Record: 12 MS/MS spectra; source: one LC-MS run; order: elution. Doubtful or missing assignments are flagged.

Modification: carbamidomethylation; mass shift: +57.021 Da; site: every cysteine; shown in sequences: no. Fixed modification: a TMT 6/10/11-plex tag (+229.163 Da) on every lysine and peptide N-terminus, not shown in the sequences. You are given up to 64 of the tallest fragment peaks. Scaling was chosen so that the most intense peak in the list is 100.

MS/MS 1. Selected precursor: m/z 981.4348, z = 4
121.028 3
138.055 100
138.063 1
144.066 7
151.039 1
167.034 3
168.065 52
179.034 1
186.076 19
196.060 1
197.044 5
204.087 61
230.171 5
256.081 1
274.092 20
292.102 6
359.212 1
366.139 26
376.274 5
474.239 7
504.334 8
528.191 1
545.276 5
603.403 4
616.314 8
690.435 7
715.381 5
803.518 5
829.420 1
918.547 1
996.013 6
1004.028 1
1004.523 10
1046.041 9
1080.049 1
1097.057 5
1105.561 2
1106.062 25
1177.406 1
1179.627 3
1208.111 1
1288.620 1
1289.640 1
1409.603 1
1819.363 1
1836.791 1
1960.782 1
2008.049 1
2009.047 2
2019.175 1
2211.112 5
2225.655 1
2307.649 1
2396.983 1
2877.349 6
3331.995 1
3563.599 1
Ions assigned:
m/z 376.274: y1+
m/z 504.334: y2+
m/z 603.403: y3+
m/z 690.435: y4+
m/z 803.518: y5+
m/z 918.547: y6+
m/z 1179.627: y8+
m/z 359.212: b1+
m/z 474.239: b2+
m/z 545.276: b3+
m/z 616.314: b4+
m/z 715.381: b5+
m/z 829.420: b6+
m/z 138.055: ox HexNAc fragment
m/z 144.066: ox HexNAc fragment
m/z 168.065: ox HexNAc-2H2O
m/z 186.076: ox HexNAc-H2O
m/z 204.087: ox HexNAc
m/z 274.092: ox NeuAc-H2O
m/z 292.102: ox NeuAc
m/z 366.139: ox HexHexNAc
m/z 528.191: ox Hex2HexNAc
m/z 1004.523: Y0++
m/z 1106.062: Y1++
m/z 1288.620: Y3++
m/z 2008.049: Y0+
m/z 2211.112: Y1+
m/z 230.171: whole tag
m/z 2009.047: Y0+ iso1
Candidate: EDAAVN[Glycan:HexNAc4Hex5NeuAc1]CTDISVQK as its M+1 isotope
Match probability: 90%
Other contenders: none close
Share of listed intensity explained: 86% | Taxon: Homo sapiens

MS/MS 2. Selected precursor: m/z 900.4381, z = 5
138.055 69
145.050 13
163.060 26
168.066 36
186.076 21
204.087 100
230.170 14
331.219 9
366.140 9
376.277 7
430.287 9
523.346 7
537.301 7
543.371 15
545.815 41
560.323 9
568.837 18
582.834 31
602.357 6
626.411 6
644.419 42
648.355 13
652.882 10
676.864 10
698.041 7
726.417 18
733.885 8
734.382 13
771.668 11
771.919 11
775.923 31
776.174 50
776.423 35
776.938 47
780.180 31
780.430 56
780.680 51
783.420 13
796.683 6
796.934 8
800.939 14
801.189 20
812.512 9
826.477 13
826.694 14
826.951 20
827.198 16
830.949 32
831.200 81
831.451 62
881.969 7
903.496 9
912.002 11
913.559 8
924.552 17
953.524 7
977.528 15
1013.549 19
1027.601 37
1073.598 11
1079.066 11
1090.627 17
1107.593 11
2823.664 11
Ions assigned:
m/z 376.277: y1+
m/z 523.346: y2+
m/z 1090.627: y7+
m/z 545.815: y7++
m/z 602.357: y8++
m/z 652.882: y9++
m/z 726.417: y10++
m/z 776.938: y11++
m/z 826.477: y12++
m/z 912.002: y14++
m/z 977.528: y15++
m/z 331.219: b1+
m/z 430.287: b2+
m/z 543.371: b3+
m/z 644.419: b4+
m/z 812.512: b6+
m/z 913.559: b7+
m/z 1027.601: b8+
m/z 582.834: b9++
m/z 648.355: b10++
m/z 676.864: b11++
m/z 733.885: b12++
m/z 783.420: b13++
m/z 1073.598: y7-NH3+
m/z 537.301: y7-NH3++
m/z 903.496: y14-NH3++
m/z 626.411: b4-H2O+
m/z 138.055: ox HexNAc fragment
m/z 168.066: ox HexNAc-2H2O
m/z 186.076: ox HexNAc-H2O
m/z 204.087: ox HexNAc
m/z 366.140: ox HexHexNAc
m/z 780.180: Y0++++
m/z 830.949: Y1++++
m/z 1107.593: Y1+++
m/z 230.170: whole tag
m/z 734.382: b12++ iso1
m/z 780.430: Y0++++ iso1
m/z 780.680: Y0++++ iso2
m/z 831.200: Y1++++ iso1
m/z 831.451: Y1++++ iso2
Candidate: TVLTPATNHMGN[Glycan:HexNAc2Hex6]VTFTIPANREFK as its M+2 isotope
Match probability: 90%
Other contenders: none close
Share of listed intensity explained: 73% | Taxon: Homo sapiens

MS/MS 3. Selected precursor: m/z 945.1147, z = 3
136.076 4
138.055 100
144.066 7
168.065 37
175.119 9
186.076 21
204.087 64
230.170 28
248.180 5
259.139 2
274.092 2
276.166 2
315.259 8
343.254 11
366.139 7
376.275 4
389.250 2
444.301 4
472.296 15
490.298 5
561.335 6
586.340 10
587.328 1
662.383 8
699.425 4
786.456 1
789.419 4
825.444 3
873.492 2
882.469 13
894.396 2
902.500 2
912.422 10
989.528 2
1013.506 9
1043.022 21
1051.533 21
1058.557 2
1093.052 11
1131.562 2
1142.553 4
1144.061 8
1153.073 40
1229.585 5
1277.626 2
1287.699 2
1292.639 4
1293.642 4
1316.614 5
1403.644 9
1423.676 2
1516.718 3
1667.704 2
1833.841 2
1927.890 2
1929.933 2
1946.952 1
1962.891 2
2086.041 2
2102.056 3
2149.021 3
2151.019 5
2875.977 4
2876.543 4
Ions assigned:
m/z 175.119: y1+
m/z 276.166: y2+
m/z 389.250: y3+
m/z 490.298: y4+
m/z 561.335: y5+
m/z 662.383: y6+
m/z 825.444: y7+
m/z 882.469: y8+
m/z 1013.506: y9+
m/z 1142.553: y10+
m/z 1229.585: y11+
m/z 1316.614: y12+
m/z 1403.644: y13+
m/z 1516.718: y14+
m/z 343.254: b1+
m/z 472.296: b2+
m/z 586.340: b3+
m/z 699.425: b4+
m/z 786.456: b5+
m/z 873.492: b6+
m/z 1277.626: b10+
m/z 259.139: y2-NH3+
m/z 315.259: a1+
m/z 444.301: a2+
m/z 138.055: ox HexNAc fragment
m/z 144.066: ox HexNAc fragment
m/z 168.065: ox HexNAc-2H2O
m/z 186.076: ox HexNAc-H2O
m/z 204.087: ox HexNAc
m/z 366.139: ox HexHexNAc
m/z 1051.533: Y0++
m/z 1153.073: Y1++
m/z 2102.056: Y0+
m/z 136.076: immonium Y
m/z 230.170: whole tag
Candidate: LEN[Glycan:HexNAc2Hex2]LSSSEMGYTATLTR as its M+1 isotope
Match probability: 90%
Other contenders: none close
Share of listed intensity explained: 81% | Taxon: Homo sapiens

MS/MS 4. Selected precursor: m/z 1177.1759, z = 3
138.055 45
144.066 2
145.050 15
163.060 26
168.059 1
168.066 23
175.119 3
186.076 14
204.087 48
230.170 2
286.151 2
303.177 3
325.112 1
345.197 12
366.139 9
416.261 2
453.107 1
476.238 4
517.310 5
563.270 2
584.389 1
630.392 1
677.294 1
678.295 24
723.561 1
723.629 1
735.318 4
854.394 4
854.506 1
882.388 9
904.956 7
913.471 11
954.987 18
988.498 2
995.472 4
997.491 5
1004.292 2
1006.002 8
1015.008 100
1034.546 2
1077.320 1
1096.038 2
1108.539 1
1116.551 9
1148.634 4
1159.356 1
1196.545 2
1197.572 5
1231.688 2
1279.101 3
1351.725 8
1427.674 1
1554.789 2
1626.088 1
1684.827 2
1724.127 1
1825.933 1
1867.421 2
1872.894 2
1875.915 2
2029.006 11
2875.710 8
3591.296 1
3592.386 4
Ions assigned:
m/z 175.119: y1+
m/z 303.177: y2+
m/z 416.261: y3+
m/z 517.310: y4+
m/z 630.392: y5+
m/z 1148.634: y10+
m/z 345.197: b1+
m/z 476.238: b2+
m/z 563.270: b3+
m/z 678.295: b4+
m/z 735.318: b5+
m/z 882.388: b6+
m/z 995.472: b7+
m/z 1196.545: b9+
m/z 286.151: y2-NH3+
m/z 854.394: a6+
m/z 138.055: ox HexNAc fragment
m/z 144.066: ox HexNAc fragment
m/z 168.066: ox HexNAc-2H2O
m/z 186.076: ox HexNAc-H2O
m/z 204.087: ox HexNAc
m/z 366.139: ox HexHexNAc
m/z 913.471: Y0++
m/z 1015.008: Y1++
m/z 1116.551: Y2++
m/z 1197.572: Y3++
m/z 1825.933: Y0+
m/z 2029.006: Y1+
m/z 230.170: whole tag
Candidate: DMSDGFISN[Glycan:HexNAc2Hex8]LTIQR as its M+1 isotope
Match probability: 90%
Other contenders: none close
Share of listed intensity explained: 73% | Taxon: Homo sapiens

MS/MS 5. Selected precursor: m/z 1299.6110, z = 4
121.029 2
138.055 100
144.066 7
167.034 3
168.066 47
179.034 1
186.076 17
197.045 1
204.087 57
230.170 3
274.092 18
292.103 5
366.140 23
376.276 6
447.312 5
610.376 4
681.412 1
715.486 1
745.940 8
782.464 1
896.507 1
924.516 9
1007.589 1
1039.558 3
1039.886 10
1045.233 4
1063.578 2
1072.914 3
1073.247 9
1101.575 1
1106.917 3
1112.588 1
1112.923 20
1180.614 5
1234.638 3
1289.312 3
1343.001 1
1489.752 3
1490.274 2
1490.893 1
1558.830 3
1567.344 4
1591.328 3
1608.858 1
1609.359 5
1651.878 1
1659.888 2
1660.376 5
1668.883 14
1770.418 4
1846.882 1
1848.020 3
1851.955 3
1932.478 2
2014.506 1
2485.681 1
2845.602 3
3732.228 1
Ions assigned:
m/z 376.276: y1+
m/z 447.312: y2+
m/z 610.376: y3+
m/z 681.412: y4+
m/z 782.464: y5+
m/z 896.507: y6+
m/z 715.486: b2+
m/z 1007.589: b4+
m/z 745.940: b8++
m/z 1848.020: b11+
m/z 924.516: b11++
m/z 138.055: ox HexNAc fragment
m/z 144.066: ox HexNAc fragment
m/z 168.066: ox HexNAc-2H2O
m/z 186.076: ox HexNAc-H2O
m/z 204.087: ox HexNAc
m/z 366.140: ox HexHexNAc
m/z 1045.233: Y0+++
m/z 1112.923: Y1+++
m/z 1180.614: Y2+++
m/z 1234.638: Y3+++
m/z 1567.344: Y0++
m/z 1668.883: Y1++
m/z 1770.418: Y2++
m/z 1932.478: Y4++
m/z 230.170: whole tag
Candidate: QKYELRVDLEDFENNTAYAK, glycosylated (about 2061 Da of glycan, composition uncertain), taking the precursor as the M+1 isotope peak
Match probability: 90%
Other contenders: none close

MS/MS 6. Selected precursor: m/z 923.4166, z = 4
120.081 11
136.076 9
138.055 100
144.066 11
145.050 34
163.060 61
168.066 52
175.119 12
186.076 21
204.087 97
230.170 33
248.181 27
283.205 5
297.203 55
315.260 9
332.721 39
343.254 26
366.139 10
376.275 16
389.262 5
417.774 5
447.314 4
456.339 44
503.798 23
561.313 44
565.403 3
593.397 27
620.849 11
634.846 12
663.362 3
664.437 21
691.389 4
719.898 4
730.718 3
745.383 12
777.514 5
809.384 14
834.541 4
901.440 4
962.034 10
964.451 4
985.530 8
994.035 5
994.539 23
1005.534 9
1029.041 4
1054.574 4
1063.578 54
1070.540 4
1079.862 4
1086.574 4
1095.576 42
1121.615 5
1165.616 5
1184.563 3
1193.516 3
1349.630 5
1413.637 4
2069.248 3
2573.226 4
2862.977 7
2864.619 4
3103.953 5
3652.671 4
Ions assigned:
m/z 175.119: y1+
m/z 343.254: b1+
m/z 456.339: b2+
m/z 593.397: b3+
m/z 297.203: b3++
m/z 664.437: b4+
m/z 332.721: b4++
m/z 777.514: b5+
m/z 389.262: b5++
m/z 834.541: b6+
m/z 417.774: b6++
m/z 503.798: b8++
m/z 1121.615: b9+
m/z 561.313: b9++
m/z 634.846: b10++
m/z 691.389: b11++
m/z 719.898: b12++
m/z 964.451: y8-NH3+
m/z 1193.516: y11-NH3+
m/z 315.260: a1+
m/z 565.403: a3+
m/z 138.055: ox HexNAc fragment
m/z 144.066: ox HexNAc fragment
m/z 168.066: ox HexNAc-2H2O
m/z 186.076: ox HexNAc-H2O
m/z 204.087: ox HexNAc
m/z 366.139: ox HexHexNAc
m/z 730.718: Y1+++
m/z 994.035: Y0++
m/z 1095.576: Y1++
m/z 120.081: immonium F
m/z 230.170: whole tag
m/z 994.539: Y0++ iso1
Candidate: LLHALGGDDFLGM[Oxidation]LN[Glycan:HexNAc2Hex8]R as its M+1 isotope
Match probability: 90%
Other contenders: none close
Share of listed intensity explained: 69% | Taxon: Homo sapiens

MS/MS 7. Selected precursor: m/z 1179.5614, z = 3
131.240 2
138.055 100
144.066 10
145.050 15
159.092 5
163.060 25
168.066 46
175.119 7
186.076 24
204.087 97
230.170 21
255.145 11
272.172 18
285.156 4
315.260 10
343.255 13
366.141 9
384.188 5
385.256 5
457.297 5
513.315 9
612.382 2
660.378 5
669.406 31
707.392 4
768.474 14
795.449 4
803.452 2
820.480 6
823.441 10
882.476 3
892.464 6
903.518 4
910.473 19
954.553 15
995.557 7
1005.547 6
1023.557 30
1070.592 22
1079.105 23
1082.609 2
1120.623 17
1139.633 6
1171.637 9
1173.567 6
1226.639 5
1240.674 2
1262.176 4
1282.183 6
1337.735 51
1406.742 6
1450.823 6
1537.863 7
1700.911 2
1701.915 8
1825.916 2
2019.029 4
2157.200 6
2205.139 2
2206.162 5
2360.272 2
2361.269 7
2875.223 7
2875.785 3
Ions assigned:
m/z 175.119: y1+
m/z 272.172: y2+
m/z 385.256: y3+
m/z 513.315: y4+
m/z 612.382: y5+
m/z 669.406: y6+
m/z 768.474: y7+
m/z 954.553: y8+
m/z 1082.609: y9+
m/z 1139.633: y10+
m/z 1240.674: y11+
m/z 1337.735: y12+
m/z 1450.823: y13+
m/z 1537.863: y14+
m/z 1700.911: y15+
m/z 343.255: b1+
m/z 457.297: b2+
m/z 707.392: b4+
m/z 820.480: b5+
m/z 255.145: y2-NH3+
m/z 803.452: b5-NH3+
m/z 315.260: a1+
m/z 138.055: ox HexNAc fragment
m/z 144.066: ox HexNAc fragment
m/z 168.066: ox HexNAc-2H2O
m/z 186.076: ox HexNAc-H2O
m/z 204.087: ox HexNAc
m/z 366.141: ox HexHexNAc
m/z 1079.105: Y0++
m/z 1282.183: Y2++
m/z 2157.200: Y0+
m/z 2360.272: Y1+
m/z 285.156: internal GVQ
m/z 384.188: internal PTGQ
m/z 159.092: immonium W
m/z 230.170: whole tag
m/z 1701.915: y15+ iso1
m/z 2361.269: Y1+ iso1
Candidate: LN[Glycan:HexNAc2Hex6]YSLPTGQWVGVQLPR as its M+1 isotope
Match probability: 90%
Other contenders: none close
Share of listed intensity explained: 72% | Taxon: Homo sapiens

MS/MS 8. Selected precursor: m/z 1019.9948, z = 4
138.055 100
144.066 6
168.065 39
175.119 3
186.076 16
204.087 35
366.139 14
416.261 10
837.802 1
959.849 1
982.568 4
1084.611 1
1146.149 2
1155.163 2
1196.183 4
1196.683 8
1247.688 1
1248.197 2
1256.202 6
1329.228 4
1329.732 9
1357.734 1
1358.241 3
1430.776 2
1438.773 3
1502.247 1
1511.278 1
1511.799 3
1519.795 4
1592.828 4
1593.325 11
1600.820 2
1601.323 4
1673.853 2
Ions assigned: -
Candidate: unidentified

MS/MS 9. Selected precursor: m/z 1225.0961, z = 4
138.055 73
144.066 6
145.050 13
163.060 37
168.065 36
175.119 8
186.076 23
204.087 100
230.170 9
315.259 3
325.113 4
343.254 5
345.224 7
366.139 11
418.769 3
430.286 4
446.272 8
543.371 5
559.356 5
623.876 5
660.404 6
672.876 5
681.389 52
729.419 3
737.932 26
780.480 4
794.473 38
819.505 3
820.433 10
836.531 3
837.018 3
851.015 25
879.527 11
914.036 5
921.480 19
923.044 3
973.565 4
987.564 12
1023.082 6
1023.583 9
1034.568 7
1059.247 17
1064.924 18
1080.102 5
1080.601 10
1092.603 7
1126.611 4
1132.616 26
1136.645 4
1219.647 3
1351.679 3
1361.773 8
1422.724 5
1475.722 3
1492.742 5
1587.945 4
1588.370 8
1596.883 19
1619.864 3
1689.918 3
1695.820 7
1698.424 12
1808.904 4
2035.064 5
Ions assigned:
m/z 175.119: y1+
m/z 345.224: y3+
m/z 446.272: y4+
m/z 559.356: y5+
m/z 660.404: y6+
m/z 820.433: y7+
m/z 921.480: y8+
m/z 1034.568: y9+
m/z 1219.647: y11+
m/z 1492.742: y14+
m/z 343.254: b1+
m/z 430.286: b2+
m/z 543.371: b3+
m/z 836.531: b5+
m/z 418.769: b5++
m/z 623.876: b9++
m/z 1361.773: b10+
m/z 681.389: b10++
m/z 737.932: b11++
m/z 1587.945: b12+
m/z 794.473: b12++
m/z 851.015: b13++
m/z 879.527: b14++
m/z 923.044: b15++
m/z 987.564: b16++
m/z 1023.082: b17++
m/z 1080.102: b18++
m/z 1136.645: b19++
m/z 1475.722: y14-NH3+
m/z 819.505: b5-NH3+
m/z 672.876: b10-NH3++
m/z 729.419: b11-NH3++
m/z 914.036: b15-H2O++
m/z 315.259: a1+
m/z 138.055: ox HexNAc fragment
m/z 144.066: ox HexNAc fragment
m/z 168.065: ox HexNAc-2H2O
m/z 186.076: ox HexNAc-H2O
m/z 204.087: ox HexNAc
m/z 366.139: ox HexHexNAc
m/z 1064.924: Y0+++
m/z 1132.616: Y1+++
m/z 1596.883: Y0++
m/z 1698.424: Y1++
m/z 230.170: whole tag
m/z 1023.583: b17++ iso1
m/z 1080.601: b18++ iso1
Candidate: LSLHRPALEDLLLGSEANLTCTLTGLR, glycosylated (about 1705 Da of glycan, composition uncertain)
Match probability: 90%
Other contenders: none close

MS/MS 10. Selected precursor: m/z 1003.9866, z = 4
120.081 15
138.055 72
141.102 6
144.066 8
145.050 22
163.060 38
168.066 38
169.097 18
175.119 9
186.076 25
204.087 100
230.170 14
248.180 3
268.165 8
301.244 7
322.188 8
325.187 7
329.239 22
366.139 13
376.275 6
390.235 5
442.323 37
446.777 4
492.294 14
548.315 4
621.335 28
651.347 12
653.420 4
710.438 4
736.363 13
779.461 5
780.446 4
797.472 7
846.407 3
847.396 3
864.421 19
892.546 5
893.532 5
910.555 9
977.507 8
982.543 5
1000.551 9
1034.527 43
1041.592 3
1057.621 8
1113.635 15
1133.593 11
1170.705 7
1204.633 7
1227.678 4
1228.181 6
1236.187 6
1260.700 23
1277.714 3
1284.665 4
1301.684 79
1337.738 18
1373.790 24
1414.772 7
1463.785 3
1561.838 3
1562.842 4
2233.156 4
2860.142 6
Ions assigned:
m/z 175.119: y1+
m/z 322.188: y2+
m/z 492.294: y4+
m/z 621.335: y5+
m/z 736.363: y6+
m/z 864.421: y7+
m/z 977.507: y8+
m/z 1034.527: y9+
m/z 1133.593: y10+
m/z 1204.633: y11+
m/z 1301.684: y12+
m/z 651.347: y12++
m/z 1414.772: y13+
m/z 1561.838: y14+
m/z 329.239: b1+
m/z 442.323: b2+
m/z 653.420: b4+
m/z 710.438: b5+
m/z 797.472: b6+
m/z 910.555: b7+
m/z 1057.621: b8+
m/z 1170.705: b9+
m/z 846.407: y7-H2O+
m/z 847.396: y7-NH3+
m/z 1284.665: y12-NH3+
m/z 779.461: b6-H2O+
m/z 780.446: b6-NH3+
m/z 892.546: b7-H2O+
m/z 893.532: b7-NH3+
m/z 301.244: a1+
m/z 138.055: ox HexNAc fragment
m/z 144.066: ox HexNAc fragment
m/z 168.066: ox HexNAc-2H2O
m/z 186.076: ox HexNAc-H2O
m/z 204.087: ox HexNAc
m/z 366.139: ox HexHexNAc
m/z 1236.187: Y0++
m/z 1337.738: Y1++
m/z 141.102: internal PA-CO
m/z 169.097: internal PA
m/z 268.165: internal PAV
m/z 325.187: internal LPN
m/z 120.081: immonium F
m/z 230.170: whole tag
m/z 1562.842: y14+ iso1
Candidate: VLPN[Glycan:HexNAc2Hex7]GSLFLPAVGIQDEGIFR as its M+1 isotope
Match probability: 90%
Other contenders: none close
Share of listed intensity explained: 80% | Taxon: Homo sapiens

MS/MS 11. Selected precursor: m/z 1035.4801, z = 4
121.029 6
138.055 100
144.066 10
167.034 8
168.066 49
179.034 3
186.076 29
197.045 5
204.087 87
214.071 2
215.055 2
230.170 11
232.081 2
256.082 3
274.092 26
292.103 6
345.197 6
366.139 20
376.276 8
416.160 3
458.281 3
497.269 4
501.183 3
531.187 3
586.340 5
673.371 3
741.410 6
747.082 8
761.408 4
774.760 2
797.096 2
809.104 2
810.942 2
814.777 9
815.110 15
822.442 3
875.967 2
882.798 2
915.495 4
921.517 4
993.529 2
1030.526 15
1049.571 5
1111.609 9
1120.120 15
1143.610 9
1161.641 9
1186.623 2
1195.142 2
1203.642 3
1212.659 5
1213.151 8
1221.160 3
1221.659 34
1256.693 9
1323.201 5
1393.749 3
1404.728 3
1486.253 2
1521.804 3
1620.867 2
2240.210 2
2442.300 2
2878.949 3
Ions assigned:
m/z 376.276: y1+
m/z 345.197: b1+
m/z 458.281: b2+
m/z 586.340: b3+
m/z 673.371: b4+
m/z 915.495: b6+
m/z 1030.526: b7+
m/z 1143.610: b8+
m/z 1256.693: b9+
m/z 1393.749: b10+
m/z 1521.804: b11+
m/z 761.408: b11++
m/z 1620.867: b12+
m/z 810.942: b12++
m/z 138.055: ox HexNAc fragment
m/z 144.066: ox HexNAc fragment
m/z 168.066: ox HexNAc-2H2O
m/z 186.076: ox HexNAc-H2O
m/z 204.087: ox HexNAc
m/z 366.139: ox HexHexNAc
m/z 747.082: Y0+++
m/z 814.777: Y1+++
m/z 1120.120: Y0++
m/z 1221.659: Y1++
m/z 1323.201: Y2++
m/z 2442.300: Y1+
m/z 230.170: whole tag
m/z 815.110: Y1+++ iso1
Candidate: DLQSLEDILHQVENK carrying about 1899 Da of N-glycan of unsettled composition, taking the precursor as the M+1 isotope peak
Match probability: 90%
Other contenders: none close

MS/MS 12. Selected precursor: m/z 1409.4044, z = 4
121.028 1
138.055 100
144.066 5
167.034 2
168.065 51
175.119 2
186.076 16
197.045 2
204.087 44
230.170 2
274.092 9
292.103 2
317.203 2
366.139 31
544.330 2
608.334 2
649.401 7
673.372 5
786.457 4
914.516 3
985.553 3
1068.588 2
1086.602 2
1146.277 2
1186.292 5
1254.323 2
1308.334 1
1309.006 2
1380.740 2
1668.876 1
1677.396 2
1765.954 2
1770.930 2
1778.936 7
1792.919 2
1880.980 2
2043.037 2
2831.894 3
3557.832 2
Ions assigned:
m/z 175.119: y1+
m/z 649.401: y5+
m/z 317.203: b1+
m/z 544.330: b3+
m/z 673.372: b4+
m/z 786.457: b5+
m/z 914.516: b6+
m/z 985.553: b7+
m/z 1086.602: b8+
m/z 1380.740: b10+
m/z 1068.588: b8-H2O+
m/z 138.055: ox HexNAc fragment
m/z 144.066: ox HexNAc fragment
m/z 168.065: ox HexNAc-2H2O
m/z 186.076: ox HexNAc-H2O
m/z 204.087: ox HexNAc
m/z 274.092: ox NeuAc-H2O
m/z 292.103: ox NeuAc
m/z 366.139: ox HexHexNAc
m/z 1186.292: Y1+++
m/z 1677.396: Y0++
m/z 1778.936: Y1++
m/z 230.170: whole tag
Candidate: SVQEIQATFFYFTPN[Glycan:HexNAc5Hex6NeuAc1]KTEDTIFLR as its M+2 isotope
Match probability: 90%
Other contenders: none close
Share of listed intensity explained: 91%

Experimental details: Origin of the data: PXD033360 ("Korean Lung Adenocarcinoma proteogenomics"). The sample is from Homo sapiens. Experimental condition: material: lung tissue; clinical group: never-smoker lung adenocarcinoma without EGFR or ALK alteration; extract: tryptic peptides, high-pH reversed-phase fraction, global proteome; fraction: 12. Digested with trypsin. Mass spectrometer Q Exactive, fragmentation HCD.